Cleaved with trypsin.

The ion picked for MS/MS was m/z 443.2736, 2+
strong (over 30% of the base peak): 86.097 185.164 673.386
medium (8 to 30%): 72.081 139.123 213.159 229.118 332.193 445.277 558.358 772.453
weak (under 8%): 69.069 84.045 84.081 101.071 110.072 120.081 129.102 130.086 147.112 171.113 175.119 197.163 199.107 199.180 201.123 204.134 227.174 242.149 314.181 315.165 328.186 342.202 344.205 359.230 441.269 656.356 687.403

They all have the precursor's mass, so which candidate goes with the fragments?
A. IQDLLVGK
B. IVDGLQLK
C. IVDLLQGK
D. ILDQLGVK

Pick C, IVDLLQGK.

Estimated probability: 99%
Interpreted peaks:
147.112 y1
204.134 y2
332.193 y3
445.277 y4
558.358 y5
673.386 y6
772.453 y7
213.159 b2
328.186 b3
441.269 b4
129.102 y1-H2O
130.086 y1-NH3
314.181 y3-H2O
315.165 y3-NH3
656.356 y6-NH3
185.164 a2
199.180 internal-LL-CO
201.123 internal-DL-CO
227.174 internal-LL
229.118 internal-DL
242.149 internal-LQ
342.202 internal-DLL
72.081 imm V
84.045 imm Q-NH3
84.081 imm K-NH3
86.097 imm L/I
101.071 imm Q